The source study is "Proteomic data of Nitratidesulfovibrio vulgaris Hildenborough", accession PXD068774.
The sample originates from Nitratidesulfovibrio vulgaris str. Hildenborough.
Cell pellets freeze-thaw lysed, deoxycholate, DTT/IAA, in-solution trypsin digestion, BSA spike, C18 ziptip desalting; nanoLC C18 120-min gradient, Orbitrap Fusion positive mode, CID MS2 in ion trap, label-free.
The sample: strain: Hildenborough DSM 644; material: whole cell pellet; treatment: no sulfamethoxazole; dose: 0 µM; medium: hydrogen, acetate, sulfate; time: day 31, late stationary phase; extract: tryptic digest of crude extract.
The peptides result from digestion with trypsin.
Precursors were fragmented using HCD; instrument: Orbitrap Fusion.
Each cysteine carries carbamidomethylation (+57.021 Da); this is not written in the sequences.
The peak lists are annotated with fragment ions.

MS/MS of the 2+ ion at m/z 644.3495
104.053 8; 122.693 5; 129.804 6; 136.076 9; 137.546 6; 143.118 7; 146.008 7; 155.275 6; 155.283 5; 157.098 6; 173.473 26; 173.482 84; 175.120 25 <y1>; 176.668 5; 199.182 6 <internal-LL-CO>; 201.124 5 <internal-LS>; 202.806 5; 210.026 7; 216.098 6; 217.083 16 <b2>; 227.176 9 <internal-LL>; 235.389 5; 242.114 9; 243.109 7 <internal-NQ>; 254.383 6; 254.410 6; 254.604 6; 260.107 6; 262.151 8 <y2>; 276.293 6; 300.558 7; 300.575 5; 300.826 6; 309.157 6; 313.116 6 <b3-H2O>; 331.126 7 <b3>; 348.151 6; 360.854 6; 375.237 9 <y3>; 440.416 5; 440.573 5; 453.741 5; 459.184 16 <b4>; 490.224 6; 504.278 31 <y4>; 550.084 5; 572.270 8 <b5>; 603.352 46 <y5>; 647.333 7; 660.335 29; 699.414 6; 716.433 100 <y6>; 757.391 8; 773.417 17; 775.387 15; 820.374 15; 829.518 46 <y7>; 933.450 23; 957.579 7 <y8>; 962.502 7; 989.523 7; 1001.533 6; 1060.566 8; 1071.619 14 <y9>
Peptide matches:
- TDNQLLVELSR (0.99)
Formula: C54H94N16O20
Theoretical neutral mass: 1286.6830 Da
Mass error: +1.1 ppm
Explained intensity: 45%
Bonds covered: 9 of 10
Species: Nitratidesulfovibrio vulgaris
Residues whose order the peaks leave open: T1-D2